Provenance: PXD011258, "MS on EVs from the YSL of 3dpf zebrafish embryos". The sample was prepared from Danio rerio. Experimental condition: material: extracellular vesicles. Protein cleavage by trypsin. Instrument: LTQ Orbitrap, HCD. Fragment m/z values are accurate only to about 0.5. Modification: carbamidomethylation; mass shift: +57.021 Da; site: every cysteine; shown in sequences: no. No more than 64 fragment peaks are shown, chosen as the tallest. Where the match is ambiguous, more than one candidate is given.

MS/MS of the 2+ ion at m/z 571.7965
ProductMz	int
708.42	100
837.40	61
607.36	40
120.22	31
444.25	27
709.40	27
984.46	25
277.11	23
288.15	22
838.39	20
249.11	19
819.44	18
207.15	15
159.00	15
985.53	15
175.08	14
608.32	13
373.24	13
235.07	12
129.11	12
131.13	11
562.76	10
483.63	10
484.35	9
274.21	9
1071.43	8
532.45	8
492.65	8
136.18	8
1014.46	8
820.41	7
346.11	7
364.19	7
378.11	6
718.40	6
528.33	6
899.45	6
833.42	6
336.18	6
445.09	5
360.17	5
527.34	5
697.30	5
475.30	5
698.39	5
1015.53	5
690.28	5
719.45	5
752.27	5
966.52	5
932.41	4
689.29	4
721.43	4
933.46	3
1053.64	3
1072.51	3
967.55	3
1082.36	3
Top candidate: ASFETYAVVR (prob. 0.99)
Modifications: none | Molecular formula: C52H79N13O16 | Theoretical neutral mass: 1141.5768 Da | Precursor mass error: +1.5 ppm | Cleavages seen: 9 of 9 | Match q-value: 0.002 | Measured neutral mass: 1141.578 Da | Order taken from the database: none
Fragment assignments: 120.22 imm(F) | 131.13 a2 | 136.18 imm(Y) | 159.00 b2 | 175.08 y1 | 274.21 y2 | 288.15 b3-18 | 373.24 y3 | 444.25 y4 | 445.09 y4 13C | 492.65 y8^2+ | 562.76 precursor-18^2+ | 607.36 y5 | 608.32 y5 13C | 690.28 y6-18 | 708.42 y6 | 709.40 y6 13C | 752.27 b7-18 | 819.44 y7-18 | 837.40 y7 | 838.39 y7 13C | 966.52 y8-18 | 984.46 y8 | 985.53 y8 13C | 1053.64 y9-18 | 1071.43 y9 | 1072.51 y9 13C